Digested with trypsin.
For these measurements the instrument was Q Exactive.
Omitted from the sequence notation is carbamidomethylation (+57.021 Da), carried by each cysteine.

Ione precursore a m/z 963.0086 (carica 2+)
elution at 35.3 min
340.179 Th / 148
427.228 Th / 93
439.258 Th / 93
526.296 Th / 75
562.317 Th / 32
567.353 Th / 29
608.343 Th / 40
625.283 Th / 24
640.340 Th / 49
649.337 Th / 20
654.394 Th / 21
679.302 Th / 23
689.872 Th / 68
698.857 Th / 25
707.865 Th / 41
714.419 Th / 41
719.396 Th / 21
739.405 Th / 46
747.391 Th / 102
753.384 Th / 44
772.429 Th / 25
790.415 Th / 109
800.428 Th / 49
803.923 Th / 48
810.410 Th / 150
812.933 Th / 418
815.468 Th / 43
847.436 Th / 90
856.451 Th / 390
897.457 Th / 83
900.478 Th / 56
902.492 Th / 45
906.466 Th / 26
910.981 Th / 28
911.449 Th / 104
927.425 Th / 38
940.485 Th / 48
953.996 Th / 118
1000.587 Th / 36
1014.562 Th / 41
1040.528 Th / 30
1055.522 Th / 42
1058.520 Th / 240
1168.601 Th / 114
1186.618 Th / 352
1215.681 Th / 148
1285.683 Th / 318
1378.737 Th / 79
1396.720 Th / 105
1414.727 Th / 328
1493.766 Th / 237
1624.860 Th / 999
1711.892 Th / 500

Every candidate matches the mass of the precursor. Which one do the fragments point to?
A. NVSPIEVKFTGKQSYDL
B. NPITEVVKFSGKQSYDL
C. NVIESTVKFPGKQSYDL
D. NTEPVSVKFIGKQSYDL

A, NVSPIEVKFTGKQSYDL.

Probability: 0.99
Peak assignments: 439.258 (PIEV internal) | 567.353 (PIEVK internal) | 625.283 (y5) | 640.340 (b6) | 698.857 (y12-H2O++) | 707.865 (y12++) | 714.419 (PIEVKF internal) | 739.405 (b7) | 753.384 (y6) | 803.923 (y14-H2O++) | 810.410 (y7) | 812.933 (y14++) | 847.436 (y15-H2O++) | 856.451 (y15++) | 897.457 (b16++) | 911.449 (y8) | 953.996 (parent-H2O++) | 1014.562 (b9) | 1058.520 (y9) | 1168.601 (y10-H2O) | 1186.618 (y10) | 1285.683 (y11) | 1396.720 (y12-H2O) | 1414.727 (y12) | 1624.860 (y14) | 1711.892 (y15)